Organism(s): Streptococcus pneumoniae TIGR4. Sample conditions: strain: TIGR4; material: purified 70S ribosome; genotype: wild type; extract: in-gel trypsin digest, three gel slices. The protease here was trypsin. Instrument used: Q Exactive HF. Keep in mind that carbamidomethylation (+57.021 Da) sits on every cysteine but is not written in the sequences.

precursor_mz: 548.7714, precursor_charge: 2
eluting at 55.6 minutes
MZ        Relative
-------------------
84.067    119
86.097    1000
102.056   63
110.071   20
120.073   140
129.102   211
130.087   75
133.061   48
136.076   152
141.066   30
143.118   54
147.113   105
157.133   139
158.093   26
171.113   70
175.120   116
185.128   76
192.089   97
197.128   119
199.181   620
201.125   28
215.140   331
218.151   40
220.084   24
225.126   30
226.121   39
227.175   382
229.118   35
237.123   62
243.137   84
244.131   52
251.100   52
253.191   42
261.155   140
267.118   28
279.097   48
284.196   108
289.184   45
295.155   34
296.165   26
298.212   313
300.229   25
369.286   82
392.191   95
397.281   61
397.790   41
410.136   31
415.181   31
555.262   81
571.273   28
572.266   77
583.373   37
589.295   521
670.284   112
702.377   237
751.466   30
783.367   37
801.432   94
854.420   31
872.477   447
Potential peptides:
1. ELAIDYMNK (0.99)
Formula: C48H77N11O16S; Calculated monoisotopic mass: 1095.5270 Da; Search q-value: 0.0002; Precursor neutral mass: 1095.528 Da
Interpreted peaks: 147.113 y1+; 261.155 y2+; 392.191 y3+; 555.262 y4+; 670.284 y5+; 783.367 y6+; 854.420 y7+; 243.137 b2+; 129.102 y1-H2O+; 130.087 y1-NH3+; 244.131 y2-NH3+; 225.126 b2-H2O+; 296.165 b3-H2O+; 102.056 a1+; 215.140 a2+; 298.212 int(LAI); 410.136 int(DYM); 86.097 immonium L/I; 136.076 immonium Y